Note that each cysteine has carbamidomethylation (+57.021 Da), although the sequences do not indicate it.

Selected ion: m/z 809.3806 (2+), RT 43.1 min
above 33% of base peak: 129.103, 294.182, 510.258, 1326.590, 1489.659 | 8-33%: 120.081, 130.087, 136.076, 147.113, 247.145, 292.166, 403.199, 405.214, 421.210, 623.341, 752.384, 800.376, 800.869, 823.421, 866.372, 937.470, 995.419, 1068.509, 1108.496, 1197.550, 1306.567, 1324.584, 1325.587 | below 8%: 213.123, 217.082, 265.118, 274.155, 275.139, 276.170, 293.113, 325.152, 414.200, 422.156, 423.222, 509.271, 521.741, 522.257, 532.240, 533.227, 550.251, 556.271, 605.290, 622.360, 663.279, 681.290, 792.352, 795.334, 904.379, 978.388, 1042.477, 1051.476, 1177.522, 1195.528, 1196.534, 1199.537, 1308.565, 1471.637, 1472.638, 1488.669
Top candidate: KYEEMNAEISQ[Deamidated]FK
Match probability: 99%
Modifications: deamidation on Q11
Formula: C71H108N16O25S
Mass error: +4.6 ppm
Share of listed intensity explained: 92%
Bond coverage: 12 of 12
Taxon: Homo sapiens
Measured neutral mass: 1616.747 Da
Labelled peaks: 120.08 imm F, 129.10 y1-H2O, 130.09 y1-NH3, 136.08 imm Y, 147.11 y1, 217.08 int. SQ[Deamidated], 265.12 int. YE-CO, 274.16 b2-H2O, 275.14 b2-NH3, 276.17 y2-H2O, 292.17 b2, 293.11 int. YE, 294.18 y2, 403.20 b3-H2O, 405.21 y3-H2O, 421.21 b3, 422.16 int. YEE, 423.22 y3, 510.26 y4, 522.26 a4, 532.24 b4-H2O, 533.23 b4-NH3, 550.25 b4, 623.34 y5, 663.28 b5-H2O, 681.29 b5, 752.38 y6, 795.33 b6, 800.38 p-H2O++, 800.87 p-NH3++, 823.42 y7, 866.37 b7, 937.47 y8, 978.39 b8-NH3, 995.42 b8, 1051.48 y9-NH3, 1068.51 y9, 1108.50 b9, 1177.52 b10-H2O, 1195.53 b10, 1196.53 b10 13C, 1197.55 y10, 1306.57 b11-H2O, 1308.57 y11-H2O, 1324.58 b11, 1325.59 b11 13C, 1326.59 y11, 1471.64 b12, 1472.64 y12-NH3, 1489.66 y12

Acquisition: Sample: Homo sapiens. The sample was digested using trypsin. How were the ions fragmented? By HCD.